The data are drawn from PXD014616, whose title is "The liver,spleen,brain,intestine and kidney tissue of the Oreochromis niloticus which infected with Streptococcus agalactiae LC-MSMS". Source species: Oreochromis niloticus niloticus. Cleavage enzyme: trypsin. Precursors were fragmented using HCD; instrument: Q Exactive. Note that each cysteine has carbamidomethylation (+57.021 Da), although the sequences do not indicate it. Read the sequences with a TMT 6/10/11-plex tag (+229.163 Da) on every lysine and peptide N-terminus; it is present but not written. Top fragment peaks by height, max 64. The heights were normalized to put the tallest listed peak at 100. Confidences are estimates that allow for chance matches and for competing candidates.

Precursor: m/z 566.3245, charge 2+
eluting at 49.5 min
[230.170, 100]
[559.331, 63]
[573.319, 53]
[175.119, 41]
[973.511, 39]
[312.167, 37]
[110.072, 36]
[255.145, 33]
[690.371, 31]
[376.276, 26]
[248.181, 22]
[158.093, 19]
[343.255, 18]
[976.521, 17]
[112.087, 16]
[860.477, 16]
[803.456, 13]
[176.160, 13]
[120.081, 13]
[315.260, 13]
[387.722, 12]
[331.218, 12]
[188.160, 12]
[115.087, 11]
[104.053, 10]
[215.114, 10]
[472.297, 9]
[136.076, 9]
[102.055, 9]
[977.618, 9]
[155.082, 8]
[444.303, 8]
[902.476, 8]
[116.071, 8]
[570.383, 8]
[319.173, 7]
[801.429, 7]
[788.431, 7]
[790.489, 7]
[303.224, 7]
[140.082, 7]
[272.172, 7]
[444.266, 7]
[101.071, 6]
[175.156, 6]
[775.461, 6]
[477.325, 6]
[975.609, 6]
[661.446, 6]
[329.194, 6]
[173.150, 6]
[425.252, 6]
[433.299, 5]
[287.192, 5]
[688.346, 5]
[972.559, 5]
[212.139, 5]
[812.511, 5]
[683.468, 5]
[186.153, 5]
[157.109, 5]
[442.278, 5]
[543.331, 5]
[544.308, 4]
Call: TIDMLGPR
Match confidence: 0.99
PTMs: only the fixed ones
Molecular formula: C46[13C]4H87N12[15N]O14S
Error: +2.1 ppm
Explained intensity: 55%
Bonds covered: 7 of 7
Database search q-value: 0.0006
Neutral mass: 1130.634 Da
Interpreted peaks: 175.119 [y1] | 272.172 [y2] | 329.194 [y3] | 442.278 [y4] | 573.319 [y5] | 688.346 [y6] | 801.429 [y7] | 331.218 [b1] | 444.303 [b2] | 559.331 [b3] | 690.371 [b4] | 803.456 [b5] | 860.477 [b6] | 157.109 [y1-H2O] | 158.093 [y1-NH3] | 255.145 [y2-NH3] | 312.167 [y3-NH3] | 425.252 [y4-NH3] | 303.224 [a1] | 775.461 [a5] | 155.082 [internal GP] | 104.053 [M immonium] | 112.087 [R-NH3 immonium] | 230.170 [cleaved tag]